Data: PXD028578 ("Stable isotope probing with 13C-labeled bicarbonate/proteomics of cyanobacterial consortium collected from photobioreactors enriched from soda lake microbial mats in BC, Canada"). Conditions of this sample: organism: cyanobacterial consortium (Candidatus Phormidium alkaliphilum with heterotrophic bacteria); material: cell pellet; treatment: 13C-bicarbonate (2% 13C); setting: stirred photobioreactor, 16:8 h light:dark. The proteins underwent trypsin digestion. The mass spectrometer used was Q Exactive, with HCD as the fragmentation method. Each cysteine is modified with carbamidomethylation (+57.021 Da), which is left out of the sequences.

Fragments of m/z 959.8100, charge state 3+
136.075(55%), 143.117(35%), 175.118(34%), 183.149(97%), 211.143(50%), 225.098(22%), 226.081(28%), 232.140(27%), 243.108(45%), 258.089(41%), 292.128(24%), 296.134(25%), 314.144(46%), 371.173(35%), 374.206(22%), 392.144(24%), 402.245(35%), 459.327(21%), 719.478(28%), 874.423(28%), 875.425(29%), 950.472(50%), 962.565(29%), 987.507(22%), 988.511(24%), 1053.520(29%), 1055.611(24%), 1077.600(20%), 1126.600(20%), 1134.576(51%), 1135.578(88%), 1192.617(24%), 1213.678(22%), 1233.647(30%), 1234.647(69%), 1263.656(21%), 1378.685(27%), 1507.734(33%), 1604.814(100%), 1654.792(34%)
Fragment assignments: 136.08 [immonium Y]; 143.12 [a2]; 374.21 [internal PIY]; 392.14 [internal FED]; 459.33 [y4]; 719.48 [y6]; 962.57 [y9]; 1077.60 [y10]; 1192.62 [y11]; 1263.66 [y12]; 1378.69 [y13]; 1507.73 [y14]; 1654.79 [y15]
Likeliest peptide: AVPIYQTTSYVFEDADDGADLFALKK - 90%
PTMs: none
Monoisotopic mass: 2876.4120 Da
Error: -1.3 ppm
Matched intensity: 25%
Bonds covered: 9 of 25
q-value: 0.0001
Observed mass: 2876.408 Da
Apparently also in the isolation window: QNAPCIVFIDEIDAVGR, charge 2, m/z 958.98; its peaks: 175.12 [y1]; 232.14 [y2]; 243.11 [b2]; 314.14 [b3]; 402.25 [y4]; 874.42 [y8]; 987.51 [y9]; 1134.58 [y10]; 1233.65 [y11]